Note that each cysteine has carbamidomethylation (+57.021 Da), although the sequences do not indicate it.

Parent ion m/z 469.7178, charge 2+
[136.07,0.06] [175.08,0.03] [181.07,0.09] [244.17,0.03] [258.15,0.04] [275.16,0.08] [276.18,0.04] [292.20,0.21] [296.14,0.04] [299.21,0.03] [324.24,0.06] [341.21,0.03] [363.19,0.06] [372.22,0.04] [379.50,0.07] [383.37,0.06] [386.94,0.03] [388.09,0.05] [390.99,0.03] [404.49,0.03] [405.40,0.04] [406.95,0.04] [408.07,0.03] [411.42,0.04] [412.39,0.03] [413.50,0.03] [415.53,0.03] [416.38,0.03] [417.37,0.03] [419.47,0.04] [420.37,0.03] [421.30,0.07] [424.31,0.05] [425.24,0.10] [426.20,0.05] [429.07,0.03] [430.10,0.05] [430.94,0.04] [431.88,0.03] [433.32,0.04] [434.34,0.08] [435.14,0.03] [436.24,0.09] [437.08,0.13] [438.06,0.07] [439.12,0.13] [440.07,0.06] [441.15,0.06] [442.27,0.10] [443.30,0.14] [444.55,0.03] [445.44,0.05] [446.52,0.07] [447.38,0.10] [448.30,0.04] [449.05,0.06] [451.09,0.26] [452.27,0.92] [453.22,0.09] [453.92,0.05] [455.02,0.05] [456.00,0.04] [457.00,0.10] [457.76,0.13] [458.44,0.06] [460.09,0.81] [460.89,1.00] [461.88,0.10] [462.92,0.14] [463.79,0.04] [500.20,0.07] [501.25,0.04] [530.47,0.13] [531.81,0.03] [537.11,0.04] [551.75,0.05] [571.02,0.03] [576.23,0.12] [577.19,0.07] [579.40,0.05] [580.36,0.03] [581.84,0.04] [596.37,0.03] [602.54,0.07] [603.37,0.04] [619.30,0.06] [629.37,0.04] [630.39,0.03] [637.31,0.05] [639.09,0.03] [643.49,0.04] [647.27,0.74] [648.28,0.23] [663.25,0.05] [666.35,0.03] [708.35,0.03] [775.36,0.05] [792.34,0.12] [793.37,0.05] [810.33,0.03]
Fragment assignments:
439.12,y3 +YEK
576.23,y4 +H
647.27,y5 +A
292.20,b2 +YQ
363.19,b3 +A
500.20,b4 +H
663.25,b5 +Y
792.34,b6 +E
258.15,y2-H2O
275.16,b2-NH3
460.89,parent-H2O++
648.28,y5 isotope
793.37,b6 isotope
Peptide: YQAHYEK
ID confidence: 0.90
Matched intensity: 31%
Residues whose order the peaks leave open: Y1-Q2

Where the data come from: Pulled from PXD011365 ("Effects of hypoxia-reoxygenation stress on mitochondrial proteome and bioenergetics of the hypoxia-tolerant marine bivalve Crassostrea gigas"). The biological source of the sample is Magallana gigas. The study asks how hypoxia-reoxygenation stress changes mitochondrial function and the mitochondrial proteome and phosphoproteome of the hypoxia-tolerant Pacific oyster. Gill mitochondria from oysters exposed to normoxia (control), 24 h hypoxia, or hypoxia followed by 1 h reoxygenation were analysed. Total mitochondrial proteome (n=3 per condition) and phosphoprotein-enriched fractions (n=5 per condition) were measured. Recorded for this sample: material: gill mitochondria; extract: phosphoprotein-enriched mitochondrial proteins. Enzyme: trypsin. Fragment tolerance: 0.5 m/z.